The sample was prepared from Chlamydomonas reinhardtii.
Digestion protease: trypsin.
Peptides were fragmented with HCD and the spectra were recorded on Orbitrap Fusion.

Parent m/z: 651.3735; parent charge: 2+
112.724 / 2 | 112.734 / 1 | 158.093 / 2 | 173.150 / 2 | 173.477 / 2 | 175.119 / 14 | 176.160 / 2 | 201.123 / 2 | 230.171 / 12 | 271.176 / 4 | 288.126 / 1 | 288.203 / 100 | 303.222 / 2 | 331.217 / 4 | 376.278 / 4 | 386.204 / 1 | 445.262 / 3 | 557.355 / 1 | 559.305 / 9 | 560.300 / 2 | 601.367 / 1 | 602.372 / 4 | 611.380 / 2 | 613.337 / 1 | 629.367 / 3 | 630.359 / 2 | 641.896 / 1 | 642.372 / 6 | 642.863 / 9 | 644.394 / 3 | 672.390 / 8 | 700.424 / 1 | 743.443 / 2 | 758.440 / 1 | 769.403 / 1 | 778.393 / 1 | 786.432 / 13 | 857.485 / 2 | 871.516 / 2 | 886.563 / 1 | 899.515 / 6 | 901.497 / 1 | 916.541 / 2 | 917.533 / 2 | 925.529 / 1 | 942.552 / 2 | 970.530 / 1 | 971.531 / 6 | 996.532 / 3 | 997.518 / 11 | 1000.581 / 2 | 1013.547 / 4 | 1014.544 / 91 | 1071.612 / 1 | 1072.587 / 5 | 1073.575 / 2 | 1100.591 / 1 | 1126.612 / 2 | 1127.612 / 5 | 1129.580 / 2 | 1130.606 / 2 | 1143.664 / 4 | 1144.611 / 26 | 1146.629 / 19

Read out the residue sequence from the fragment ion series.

The precursor is at m/z 651.3735, its charge is 2+, and its neutral mass is 1300.732 Da.

With water plus a proton (19.018) as the starting point, the y ladder from the C-terminus reads:
y1 175.119: +156.101 = R
y2 288.203: +113.084 = L/I
y(n) 630.359: +342.156 = a gap, left open
y(n) 743.443: +113.084 = L/I
y(n) 857.485: +114.042 = N
y(n) 971.531: +114.046 = N
Subtract the last y ion from the whole peptide (MH+): 330.21 = T with the terminal +229.16

b ions: N-terminus first, starting mass one proton (1.007):
b1 331.217: +330.210 = T with the terminal +229.16
b2 445.262: +114.045 = N
b3 559.305: +114.043 = N
b4 672.390: +113.085 = L/I
b5 786.432: +114.042 = N
b6 899.515: +113.083 = L/I
b7 1014.544: +115.029 = D
Remaining mass between the last b ion and MH+ - H2O: 269.19 = a gap that could be L/I + R

(+229.16)-TNNLNLDIR, calculated mass 1300.730 Da, is the peptide that was matched. The ladders do not distinguish L from I.

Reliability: confident
Assigned peaks: y1-NH3 at 158.093; y1 at 175.119; tag ion at 230.171; y2-NH3 at 271.176; y2 at 288.203; a1 at 303.222; b1 at 331.217; y3-NH3 at 386.204; b2 at 445.262; b3 at 559.305; y5-NH3 at 613.337; y5 at 630.359; precursor-H2O^2 at 642.372; precursor-NH3^2 at 642.863; a4 at 644.394; b4 at 672.390; y6 at 743.443; a5 at 758.440; b5-NH3 at 769.403; b5 at 786.432; y7 at 857.485; a6 at 871.516; b6 at 899.515; y8 at 971.531; b7-H2O at 996.532; b7-NH3 at 997.518; b7 at 1014.544